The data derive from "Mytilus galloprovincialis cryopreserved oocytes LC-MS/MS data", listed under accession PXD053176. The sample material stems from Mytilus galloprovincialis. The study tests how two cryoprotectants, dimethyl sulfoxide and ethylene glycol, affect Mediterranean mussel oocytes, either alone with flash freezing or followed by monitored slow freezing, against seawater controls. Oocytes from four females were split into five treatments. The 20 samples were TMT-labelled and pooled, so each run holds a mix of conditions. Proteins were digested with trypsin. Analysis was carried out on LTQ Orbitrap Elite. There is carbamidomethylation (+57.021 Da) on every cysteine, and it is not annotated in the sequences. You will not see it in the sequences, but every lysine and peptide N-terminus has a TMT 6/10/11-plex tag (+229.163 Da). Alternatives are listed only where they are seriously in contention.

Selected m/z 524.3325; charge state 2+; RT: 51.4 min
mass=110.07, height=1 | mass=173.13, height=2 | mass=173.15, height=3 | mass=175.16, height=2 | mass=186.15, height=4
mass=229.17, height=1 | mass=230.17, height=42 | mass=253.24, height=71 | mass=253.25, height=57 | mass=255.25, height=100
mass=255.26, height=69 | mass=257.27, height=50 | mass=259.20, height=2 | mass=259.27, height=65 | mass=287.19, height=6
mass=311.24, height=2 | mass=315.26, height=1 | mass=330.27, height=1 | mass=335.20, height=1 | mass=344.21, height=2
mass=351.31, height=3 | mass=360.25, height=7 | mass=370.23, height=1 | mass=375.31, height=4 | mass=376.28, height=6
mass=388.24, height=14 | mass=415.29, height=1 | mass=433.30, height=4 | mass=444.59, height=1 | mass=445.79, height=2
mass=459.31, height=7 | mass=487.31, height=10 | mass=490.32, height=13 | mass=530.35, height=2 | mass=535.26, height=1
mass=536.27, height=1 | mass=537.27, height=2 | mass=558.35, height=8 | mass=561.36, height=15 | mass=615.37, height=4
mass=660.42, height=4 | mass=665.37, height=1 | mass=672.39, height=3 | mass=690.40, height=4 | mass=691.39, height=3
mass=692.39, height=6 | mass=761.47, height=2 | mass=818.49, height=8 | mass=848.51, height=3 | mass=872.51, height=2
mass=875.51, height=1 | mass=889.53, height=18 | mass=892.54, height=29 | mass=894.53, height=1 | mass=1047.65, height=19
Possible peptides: {"GTVAGGK": "99%"}
Modified residues: only the fixed ones; Bonds covered: 6 of 6; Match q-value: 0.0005; From protein: Elongation factor Tu, mitochondrial (MGAL_10B052720, A0A8B6EGY0); Residues: 266-272; Species: Mytilus galloprovincialis; Precursor neutral mass: 1046.650 Da; Order not fixed by the main ion series: none
Ions assigned:
- 376.28: y(1)
- 433.30: y(2)
- 490.32: y(3)
- 561.36: y(4)
- 660.42: y(5)
- 761.47: y(6)
- 287.19: b(1)
- 388.24: b(2)
- 487.31: b(3)
- 558.35: b(4)
- 615.37: b(5)
- 672.39: b(6)
- 415.29: y(2)-H2O
- 370.23: b(2)-H2O
- 259.20: a(1)
- 360.25: a(2)
- 459.31: a(3)
- 530.35: a(4)
- 1047.65: precursor
- 230.17: intact tag